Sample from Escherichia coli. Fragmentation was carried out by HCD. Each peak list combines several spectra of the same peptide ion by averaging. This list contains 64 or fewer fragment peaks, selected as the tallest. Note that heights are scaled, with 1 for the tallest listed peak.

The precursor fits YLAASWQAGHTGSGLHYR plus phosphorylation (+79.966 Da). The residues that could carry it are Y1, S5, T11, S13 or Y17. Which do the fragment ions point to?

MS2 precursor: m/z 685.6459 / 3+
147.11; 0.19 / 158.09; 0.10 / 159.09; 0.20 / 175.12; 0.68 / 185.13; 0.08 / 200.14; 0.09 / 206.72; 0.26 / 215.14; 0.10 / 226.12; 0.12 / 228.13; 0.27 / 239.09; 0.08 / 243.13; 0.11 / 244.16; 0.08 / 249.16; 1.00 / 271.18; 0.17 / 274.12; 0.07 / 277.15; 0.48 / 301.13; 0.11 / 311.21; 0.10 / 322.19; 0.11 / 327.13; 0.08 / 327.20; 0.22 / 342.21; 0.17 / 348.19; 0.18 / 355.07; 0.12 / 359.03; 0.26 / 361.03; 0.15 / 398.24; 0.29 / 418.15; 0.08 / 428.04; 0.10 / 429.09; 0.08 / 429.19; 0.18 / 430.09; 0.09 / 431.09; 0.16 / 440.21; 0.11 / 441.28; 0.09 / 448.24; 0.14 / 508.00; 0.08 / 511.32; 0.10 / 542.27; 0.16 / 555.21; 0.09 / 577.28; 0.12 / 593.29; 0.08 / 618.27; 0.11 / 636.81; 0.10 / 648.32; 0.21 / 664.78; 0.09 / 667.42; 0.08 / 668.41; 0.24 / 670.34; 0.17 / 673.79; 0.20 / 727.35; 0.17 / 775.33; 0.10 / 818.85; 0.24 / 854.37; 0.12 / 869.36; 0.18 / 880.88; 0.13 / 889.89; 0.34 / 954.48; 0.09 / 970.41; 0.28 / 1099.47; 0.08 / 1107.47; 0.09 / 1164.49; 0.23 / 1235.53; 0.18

ion(s): y2 at 418.15 and y3 at 555.21 | fits: Y17 | does not fit: S13. It is Y17, and not T11, that fits y2 at 418.15, y3 at 555.21 and y7 at 869.36. The modification must be on Y17, not on S5, to fit y7 at 869.36, y8 at 970.41 and y10 at 1164.49. Answer: Y17 (YLAASWQAGHTGSGLHY[+79.9663]R).

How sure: secure
Peak labels:
175.12,y1
418.15,y2
555.21,y3
869.36,y7
970.41,y8
1107.47,y9
1164.49,y10
1235.53,y11
618.27,y11++
775.33,y13++
818.85,y14++
854.37,y15++
889.89,y16++
277.15,b2
348.19,b3
158.09,y1-NH3
673.79,y12-NH3++
880.88,y16-H2O++
249.16,a2
185.13,LA internal
274.12,SW internal
159.09,W immonium